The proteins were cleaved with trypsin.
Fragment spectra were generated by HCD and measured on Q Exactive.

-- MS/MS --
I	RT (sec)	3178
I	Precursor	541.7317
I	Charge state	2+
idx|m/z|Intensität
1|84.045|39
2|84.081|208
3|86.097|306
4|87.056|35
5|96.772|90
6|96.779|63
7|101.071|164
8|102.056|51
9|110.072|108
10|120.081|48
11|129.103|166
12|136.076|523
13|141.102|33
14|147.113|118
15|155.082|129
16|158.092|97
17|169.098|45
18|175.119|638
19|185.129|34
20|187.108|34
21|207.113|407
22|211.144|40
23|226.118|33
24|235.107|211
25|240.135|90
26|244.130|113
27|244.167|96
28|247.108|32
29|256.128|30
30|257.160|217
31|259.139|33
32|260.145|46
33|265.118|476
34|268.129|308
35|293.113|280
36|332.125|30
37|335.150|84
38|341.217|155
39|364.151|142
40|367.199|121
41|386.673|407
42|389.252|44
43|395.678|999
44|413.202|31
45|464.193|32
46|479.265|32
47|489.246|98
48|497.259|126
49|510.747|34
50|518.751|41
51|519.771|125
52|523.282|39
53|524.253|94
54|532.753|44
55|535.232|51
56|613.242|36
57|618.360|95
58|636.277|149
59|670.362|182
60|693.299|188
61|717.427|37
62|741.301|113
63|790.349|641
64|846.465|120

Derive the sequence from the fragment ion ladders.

Taking the precursor at m/z 541.7317 with its charge of 2+, we get a neutral mass of 1081.449 Da.

y ladder, starting at 19.018 for water plus a proton, read from the C-terminus:
y1 175.119: +156.101 = R
y2 335.150: +160.031 = C(+57.02)
y3 464.193: +129.043 = E
y4 535.232: +71.039 = A
y5 636.277: +101.045 = T
y6 693.299: +57.022 = G
y7 790.349: +97.050 = P
Whole peptide (MH+) minus the last y ion: 292.11 = a gap that may be E + Y (this step gives no order)

That gives (292.11 Da)PGTAEC[Carbamidomethyl]R; these steps do not settle the rest.

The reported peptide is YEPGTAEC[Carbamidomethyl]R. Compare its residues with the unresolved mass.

YE weighs 292.106, for the gap of 292.11.
Peptide mass: 1081.450 Da (calculated).

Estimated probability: 99%
Marked peaks: imm(E-H2O) (84.05), imm(E) (102.06), imm(Y) (136.08), int. PG (155.08), y1-NH3 (158.09), y1 (175.12), int. PGT (256.13), a2 (265.12), b2 (293.11), y2 (335.15), y7-H2O++ (386.67), y7++ (395.68), y3 (464.19), y4 (535.23), y5 (636.28), y6 (693.30), y7 (790.35)